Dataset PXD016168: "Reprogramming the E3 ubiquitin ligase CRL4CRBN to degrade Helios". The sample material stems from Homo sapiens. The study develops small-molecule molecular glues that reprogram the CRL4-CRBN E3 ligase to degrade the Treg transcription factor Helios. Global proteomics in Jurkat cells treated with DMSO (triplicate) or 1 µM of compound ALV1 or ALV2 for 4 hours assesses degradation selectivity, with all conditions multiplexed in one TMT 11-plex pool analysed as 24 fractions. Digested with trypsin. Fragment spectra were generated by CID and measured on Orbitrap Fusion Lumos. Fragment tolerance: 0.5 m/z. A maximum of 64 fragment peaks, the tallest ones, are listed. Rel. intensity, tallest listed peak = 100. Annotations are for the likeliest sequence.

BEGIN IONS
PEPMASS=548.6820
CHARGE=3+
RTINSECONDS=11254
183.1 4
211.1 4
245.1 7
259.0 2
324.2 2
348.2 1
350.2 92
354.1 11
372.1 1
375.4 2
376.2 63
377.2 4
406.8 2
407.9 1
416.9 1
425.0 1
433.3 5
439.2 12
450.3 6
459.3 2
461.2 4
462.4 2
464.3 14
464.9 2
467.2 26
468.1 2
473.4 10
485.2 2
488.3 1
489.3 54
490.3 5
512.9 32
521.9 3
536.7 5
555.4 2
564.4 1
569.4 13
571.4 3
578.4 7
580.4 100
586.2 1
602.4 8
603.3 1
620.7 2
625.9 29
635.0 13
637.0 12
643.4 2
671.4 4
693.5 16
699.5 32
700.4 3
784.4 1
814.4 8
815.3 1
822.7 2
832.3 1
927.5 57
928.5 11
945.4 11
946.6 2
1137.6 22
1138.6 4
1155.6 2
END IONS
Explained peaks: 376.2 y1+ +K[+229.1629], 489.3 y2+ +L, 245.1 y2++, 602.4 y3+ +L, 699.5 y4+ +P, 350.2 y4++, 406.8 y5++ +L, 580.4 y8++ +PHL, 637.0 y9++ +L, 693.5 y10++ +L, 945.4 b8+, 473.4 b8++, 521.9 b9++ +P, 1155.6 b10+ +L, 578.4 b10++, 635.0 b11++ +L, 571.4 y8-H2O++, 354.1 b3-H2O+, 467.2 b4-H2O+, 814.4 b7-H2O+, 927.5 b8-H2O+, 464.3 b8-H2O++, 512.9 b9-H2O++, 1137.6 b10-H2O+, 569.4 b10-H2O++, 625.9 b11-H2O++, 377.2 y1+ 13C, 468.1 b4-H2O+ 13C, 490.3 y2+ 13C, 603.3 y3+ 13C, 700.4 y4+ 13C, 815.3 b7-H2O+ 13C, 928.5 b8-H2O+ 13C, 946.6 b8+ 13C, 1138.6 b10-H2O+ 13C
Sequence: EELLPHLLPLLK[+229.1629]
Est. probability: 0.99
Next best: n/a
Modified residues: a TMT 6/10/11-plex tag on K12
Bond coverage: 8 of 11
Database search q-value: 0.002
Protein: Transportin-2 (TNPO2, O14787)